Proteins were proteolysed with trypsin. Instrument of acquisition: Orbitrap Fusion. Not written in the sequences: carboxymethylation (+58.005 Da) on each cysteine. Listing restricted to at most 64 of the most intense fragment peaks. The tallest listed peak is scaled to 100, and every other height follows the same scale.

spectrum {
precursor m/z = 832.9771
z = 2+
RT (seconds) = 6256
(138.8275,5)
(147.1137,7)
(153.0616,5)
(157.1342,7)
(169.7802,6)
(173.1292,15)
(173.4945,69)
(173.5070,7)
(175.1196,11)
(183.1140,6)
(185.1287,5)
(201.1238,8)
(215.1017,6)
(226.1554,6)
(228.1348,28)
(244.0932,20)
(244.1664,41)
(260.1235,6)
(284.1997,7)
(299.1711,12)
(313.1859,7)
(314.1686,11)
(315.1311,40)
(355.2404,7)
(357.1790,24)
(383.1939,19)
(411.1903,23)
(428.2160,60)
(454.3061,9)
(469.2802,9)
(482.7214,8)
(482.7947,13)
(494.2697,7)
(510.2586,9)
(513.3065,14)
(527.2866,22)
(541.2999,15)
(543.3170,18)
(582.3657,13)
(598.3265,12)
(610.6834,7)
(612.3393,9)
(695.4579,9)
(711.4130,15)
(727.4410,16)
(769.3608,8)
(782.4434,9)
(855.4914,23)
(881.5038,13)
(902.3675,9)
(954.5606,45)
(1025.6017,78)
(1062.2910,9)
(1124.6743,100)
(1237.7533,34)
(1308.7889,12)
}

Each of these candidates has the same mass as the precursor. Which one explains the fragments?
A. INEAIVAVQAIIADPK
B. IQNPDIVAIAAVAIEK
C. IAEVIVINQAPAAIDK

A (INEAIVAVQAIIADPK). Matching b and y ions: 16 for A, 1 for B and 3 for C.

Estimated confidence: 0.90
Fragment matches:
- 147.1137: y1
- 157.1342: int AI-CO
- 185.1287: int AI
- 226.1554: y2-H2O
- 228.1348: b2
- 244.0932: int NE
- 244.1664: y2
- 284.1997: int AIV
- 299.1711: int AVQ
- 313.1859: int QAI
- 315.1311: int NEA
- 357.1790: b3
- 411.1903: b4-NH3
- 428.2160: b4
- 469.2802: y9-NH3^2+
- 513.3065: y10^2+
- 541.2999: b5
- 543.3170: y5
- 711.4130: b7
- 727.4410: y7
- 855.4914: y8
- 954.5606: y9
- 1025.6017: y10
- 1124.6743: y11
- 1237.7533: y12
- 1308.7889: y13